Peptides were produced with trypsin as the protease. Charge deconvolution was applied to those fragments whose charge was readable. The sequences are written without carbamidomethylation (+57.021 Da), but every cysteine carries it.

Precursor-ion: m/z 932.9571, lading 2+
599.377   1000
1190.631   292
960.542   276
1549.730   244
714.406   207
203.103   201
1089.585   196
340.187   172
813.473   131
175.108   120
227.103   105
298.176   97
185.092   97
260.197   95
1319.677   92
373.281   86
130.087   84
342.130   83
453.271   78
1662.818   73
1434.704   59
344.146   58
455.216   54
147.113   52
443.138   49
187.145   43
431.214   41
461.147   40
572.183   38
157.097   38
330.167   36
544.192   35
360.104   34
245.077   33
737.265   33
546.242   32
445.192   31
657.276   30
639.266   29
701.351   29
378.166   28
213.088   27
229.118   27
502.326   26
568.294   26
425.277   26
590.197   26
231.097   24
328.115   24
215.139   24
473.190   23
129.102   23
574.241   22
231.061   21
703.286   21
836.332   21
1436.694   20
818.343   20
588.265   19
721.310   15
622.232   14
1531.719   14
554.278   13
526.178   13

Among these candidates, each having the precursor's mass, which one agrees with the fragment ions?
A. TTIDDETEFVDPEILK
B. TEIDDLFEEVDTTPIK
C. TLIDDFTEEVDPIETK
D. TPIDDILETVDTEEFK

Select A (TTIDDETEFVDPEILK). Matched b and y ions by option: 17 for A, 4 for B, 2 for C and 1 for D.

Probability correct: 99%
Matched peaks: 129.102 = y1-H2O; 130.087 = y1-NH3; 147.113 = y1; 175.108 = a2; 185.092 = b2-H2O; 187.145 = internal TI-CO; 203.103 = b2; 213.088 = internal DP; 215.139 = internal TI; 227.103 = internal PE; 229.118 = internal ID; 231.061 = internal DD; 231.097 = internal ET; 245.077 = internal DE; 260.197 = y2; 298.176 = b3-H2O; 330.167 = internal TID; 340.187 = internal PEI; 342.130 = internal DPE; 344.146 = internal IDD; 360.104 = internal DDE; 373.281 = y3; 378.166 = internal TEF; 431.214 = b4; 445.192 = internal TIDD; 453.271 = internal PEIL; 455.216 = internal DPEI; 473.190 = internal IDDE; 502.326 = y4; 546.242 = b5; 599.377 = y5; 657.276 = b6-H2O; 714.406 = y6; 813.473 = y7; 960.542 = y8; 1089.585 = y9; 1190.631 = y10; 1319.677 = y11; 1434.704 = y12; 1531.719 = y13-H2O; 1549.730 = y13; 1662.818 = y14